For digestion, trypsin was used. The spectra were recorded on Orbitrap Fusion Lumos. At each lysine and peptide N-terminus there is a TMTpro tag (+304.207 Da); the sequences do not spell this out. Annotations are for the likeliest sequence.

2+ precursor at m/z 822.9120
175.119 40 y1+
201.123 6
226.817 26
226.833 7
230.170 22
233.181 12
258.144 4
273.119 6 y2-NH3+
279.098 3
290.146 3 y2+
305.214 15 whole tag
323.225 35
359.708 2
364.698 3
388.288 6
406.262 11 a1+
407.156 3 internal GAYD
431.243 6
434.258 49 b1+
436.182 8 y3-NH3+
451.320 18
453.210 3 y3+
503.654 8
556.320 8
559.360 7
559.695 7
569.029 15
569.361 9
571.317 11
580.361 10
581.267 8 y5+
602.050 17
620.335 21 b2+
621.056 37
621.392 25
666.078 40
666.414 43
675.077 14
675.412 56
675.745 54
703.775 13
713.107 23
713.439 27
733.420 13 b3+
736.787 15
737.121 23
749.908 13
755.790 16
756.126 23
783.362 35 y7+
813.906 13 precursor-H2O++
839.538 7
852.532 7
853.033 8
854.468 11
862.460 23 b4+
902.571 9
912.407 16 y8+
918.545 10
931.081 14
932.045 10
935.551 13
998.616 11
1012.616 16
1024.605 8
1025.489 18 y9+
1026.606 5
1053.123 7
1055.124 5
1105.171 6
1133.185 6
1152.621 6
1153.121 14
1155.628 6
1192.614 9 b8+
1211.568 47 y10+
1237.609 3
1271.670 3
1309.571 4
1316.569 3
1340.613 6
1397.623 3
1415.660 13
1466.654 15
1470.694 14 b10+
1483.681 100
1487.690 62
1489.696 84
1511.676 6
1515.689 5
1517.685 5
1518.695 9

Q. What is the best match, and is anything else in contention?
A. EWLETTGAYDR 0.99

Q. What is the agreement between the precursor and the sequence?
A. Calculated m/z: 822.9131; error: -1.3 ppm.

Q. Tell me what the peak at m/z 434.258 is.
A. Assignment for m/z 434.258: b1+, i.e. the first residue (E), charge 1+.

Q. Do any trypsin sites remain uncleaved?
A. Missed cleavages: none.